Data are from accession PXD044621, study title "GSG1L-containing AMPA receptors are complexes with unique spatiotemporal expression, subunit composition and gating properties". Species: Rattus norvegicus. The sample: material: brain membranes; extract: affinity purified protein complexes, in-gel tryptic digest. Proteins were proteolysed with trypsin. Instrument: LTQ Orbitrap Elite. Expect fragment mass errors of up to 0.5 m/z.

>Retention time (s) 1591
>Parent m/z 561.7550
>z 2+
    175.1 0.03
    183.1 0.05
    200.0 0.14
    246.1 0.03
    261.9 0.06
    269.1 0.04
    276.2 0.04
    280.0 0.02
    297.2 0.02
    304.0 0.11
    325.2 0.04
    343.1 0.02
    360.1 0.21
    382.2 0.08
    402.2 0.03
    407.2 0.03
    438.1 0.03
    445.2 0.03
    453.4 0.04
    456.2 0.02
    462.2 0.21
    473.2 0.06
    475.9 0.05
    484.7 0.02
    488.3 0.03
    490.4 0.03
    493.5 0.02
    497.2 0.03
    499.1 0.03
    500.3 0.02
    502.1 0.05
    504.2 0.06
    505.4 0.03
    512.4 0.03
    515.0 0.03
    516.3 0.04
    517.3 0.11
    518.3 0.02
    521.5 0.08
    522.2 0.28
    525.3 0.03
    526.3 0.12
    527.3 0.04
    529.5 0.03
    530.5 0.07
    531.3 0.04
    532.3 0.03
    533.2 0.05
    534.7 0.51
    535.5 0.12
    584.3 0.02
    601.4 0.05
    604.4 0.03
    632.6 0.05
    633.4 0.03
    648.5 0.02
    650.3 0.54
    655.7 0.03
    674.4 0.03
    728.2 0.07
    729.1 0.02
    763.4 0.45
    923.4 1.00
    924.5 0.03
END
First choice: AQC(cam)IQS(fo)MTR (0.85)
PTMs: carbamidomethylation on C3 and formylation on S6; Formula: C43H75N15O16S2; Monoisotopic mass: 1121.4958 Da; Precursor error: -0.3 ppm; Bond coverage: 8 of 8; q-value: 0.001; Measured neutral mass: 1121.495 Da; Stretches of unproven order: none
Peak annotations:
* 175.1 = y1
* 183.1 = b2-NH3
* 200.0 = b2
* 276.2 = y2
* 343.1 = b3-NH3
* 360.1 = b3
* 407.2 = y3
* 445.2 = a4
* 456.2 = b4-NH3
* 462.2 = y7(2+)
* 473.2 = b4
* 504.2 = y4-H2O
* 517.3 = y8-H2O(2+)
* 522.2 = y4
* 526.3 = y8(2+)
* 584.3 = b5-NH3
* 601.4 = b5
* 650.3 = y5
* 763.4 = y6
* 923.4 = y7
* 924.5 = y7 M+1